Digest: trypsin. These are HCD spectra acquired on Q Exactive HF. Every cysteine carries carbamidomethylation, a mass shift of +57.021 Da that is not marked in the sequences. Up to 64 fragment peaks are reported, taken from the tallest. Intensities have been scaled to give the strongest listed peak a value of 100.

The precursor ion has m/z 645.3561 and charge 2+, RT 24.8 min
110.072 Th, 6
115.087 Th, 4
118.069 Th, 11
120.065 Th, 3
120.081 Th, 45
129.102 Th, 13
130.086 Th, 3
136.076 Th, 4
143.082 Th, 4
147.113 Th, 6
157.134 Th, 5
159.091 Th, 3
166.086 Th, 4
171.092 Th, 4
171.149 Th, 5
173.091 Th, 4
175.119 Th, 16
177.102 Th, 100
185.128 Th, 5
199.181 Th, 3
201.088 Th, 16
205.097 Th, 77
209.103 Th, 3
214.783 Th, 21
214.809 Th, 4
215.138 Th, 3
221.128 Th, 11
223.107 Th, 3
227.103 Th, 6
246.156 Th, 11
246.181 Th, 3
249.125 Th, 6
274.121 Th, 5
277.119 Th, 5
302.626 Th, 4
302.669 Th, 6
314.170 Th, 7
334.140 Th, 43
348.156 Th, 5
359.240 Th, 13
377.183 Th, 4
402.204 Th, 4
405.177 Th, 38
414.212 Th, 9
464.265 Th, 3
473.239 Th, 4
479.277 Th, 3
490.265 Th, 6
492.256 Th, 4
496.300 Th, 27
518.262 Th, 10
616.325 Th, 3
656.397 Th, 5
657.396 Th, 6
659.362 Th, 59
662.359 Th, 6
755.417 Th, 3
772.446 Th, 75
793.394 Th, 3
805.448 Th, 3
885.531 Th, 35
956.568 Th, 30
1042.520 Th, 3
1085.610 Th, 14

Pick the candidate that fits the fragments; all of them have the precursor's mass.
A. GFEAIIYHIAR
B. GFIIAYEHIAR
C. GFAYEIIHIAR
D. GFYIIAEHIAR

A (GFEAIIYHIAR).

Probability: 99%
Annotation:
mz,ion
110.072,imm H
120.081,imm F
136.076,imm Y
157.134,AI-28 internal
173.091,EA-28 internal
175.119,y1
177.102,a2
185.128,AI internal
201.088,EA internal
205.097,b2
246.156,y2
249.125,FE-28 internal
277.119,FE internal
314.170,EAI internal
334.140,b3
348.156,FEA internal
359.240,y3
377.183,a4
405.177,b4
414.212,IYH internal
479.277,y4-17
490.265,a5
496.300,y4
518.262,b5
659.362,y5
755.417,y6-17
772.446,y6
885.531,y7
956.568,y8
1085.610,y9